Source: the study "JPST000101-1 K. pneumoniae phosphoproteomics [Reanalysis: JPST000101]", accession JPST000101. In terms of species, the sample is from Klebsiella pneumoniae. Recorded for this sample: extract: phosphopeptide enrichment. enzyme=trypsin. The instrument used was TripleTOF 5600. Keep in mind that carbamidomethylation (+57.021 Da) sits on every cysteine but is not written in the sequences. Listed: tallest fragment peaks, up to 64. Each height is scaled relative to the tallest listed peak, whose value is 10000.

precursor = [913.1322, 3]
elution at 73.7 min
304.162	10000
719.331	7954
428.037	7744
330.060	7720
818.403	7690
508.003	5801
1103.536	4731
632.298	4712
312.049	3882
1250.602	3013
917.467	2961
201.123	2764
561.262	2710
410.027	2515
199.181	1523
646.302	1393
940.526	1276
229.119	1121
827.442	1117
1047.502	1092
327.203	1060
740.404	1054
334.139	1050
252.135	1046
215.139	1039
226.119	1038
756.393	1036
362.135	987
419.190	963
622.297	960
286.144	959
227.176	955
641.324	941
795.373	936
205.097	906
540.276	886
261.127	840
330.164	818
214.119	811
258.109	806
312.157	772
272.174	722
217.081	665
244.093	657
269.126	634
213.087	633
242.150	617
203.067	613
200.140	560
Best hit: LLPATAAQTQYDTLFGEVVSAAADER (confidence 0.90)
Modifications: none
Calculated mass: 2736.3606 Da
Matched intensity: 55%
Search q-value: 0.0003
Neutral mass: 2736.375 Da
Assignments:
304.162	10000 <y2>
719.331	7954 <y7>
428.037	7744 <?>
330.060	7720 <?>
818.403	7690 <y8>
508.003	5801 <?>
1103.536	4731 <y11>
632.298	4712 <y6>
312.049	3882 <?>
1250.602	3013 <y12>
917.467	2961 <y9>
201.123	2764 <internal EV-CO>
561.262	2710 <y5>
410.027	2515 <?>
199.181	1523 <a2>
646.302	1393 <?>
940.526	1276 <?>
229.119	1121 <internal EV>
827.442	1117 <?>
1047.502	1092 <?>
327.203	1060 <?>
740.404	1054 <?>
334.139	1050 <internal FGE>
252.135	1046 <?>
215.139	1039 <internal TL>
226.119	1038 <?>
756.393	1036 <?>
362.135	987 <?>
419.190	963 <y3>
622.297	960 <?>
286.144	959 <?>
227.176	955 <b2>
641.324	941 <?>
795.373	936 <?>
205.097	906 <internal FG>
540.276	886 <internal PATAAQ>
261.127	840 <?>
330.164	818 <internal DTL>
214.119	811 <internal AAA>
258.109	806 <internal AAD>
312.157	772 <internal DTL-H2O>
272.174	722 <?>
217.081	665 <internal DT>
244.093	657 <?>
269.126	634 <?>
213.087	633 <?>
242.150	617 <?>
203.067	613 <?>
200.140	560 <?>